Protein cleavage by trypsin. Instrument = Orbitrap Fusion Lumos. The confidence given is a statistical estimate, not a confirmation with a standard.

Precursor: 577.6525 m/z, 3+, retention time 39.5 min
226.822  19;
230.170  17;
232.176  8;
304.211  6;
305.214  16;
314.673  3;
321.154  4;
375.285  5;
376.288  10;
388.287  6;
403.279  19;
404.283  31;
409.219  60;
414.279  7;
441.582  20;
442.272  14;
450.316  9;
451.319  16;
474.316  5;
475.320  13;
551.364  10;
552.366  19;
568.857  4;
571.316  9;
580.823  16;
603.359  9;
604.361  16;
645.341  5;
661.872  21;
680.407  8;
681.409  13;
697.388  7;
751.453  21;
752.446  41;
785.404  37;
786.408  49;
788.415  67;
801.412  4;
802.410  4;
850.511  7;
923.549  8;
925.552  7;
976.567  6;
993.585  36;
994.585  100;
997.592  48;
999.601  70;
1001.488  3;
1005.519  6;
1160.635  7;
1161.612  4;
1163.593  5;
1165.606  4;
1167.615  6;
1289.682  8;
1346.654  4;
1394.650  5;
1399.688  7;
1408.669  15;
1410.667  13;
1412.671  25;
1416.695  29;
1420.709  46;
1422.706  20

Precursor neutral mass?
1729.936 Da, calculated as (m/z − 1.00728) × 3.

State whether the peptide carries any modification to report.
Yes. To be listed: a TMTpro tag on the N-terminus and a TMTpro tag on K5.

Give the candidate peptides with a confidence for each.
(tmtpro)-HEGFK(tmtpro)DAYR - very high, 99%

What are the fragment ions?
  305.214 cleaved tag
  314.673 b3++
  321.154 y2-NH3
  409.219 y3
  414.279 a1
  442.272 b1
  571.316 b2
  580.823 y7++
  604.361 b5++
  645.341 y8++
  661.872 b6++
  697.388 b7++
  1160.635 y7
  1289.682 y8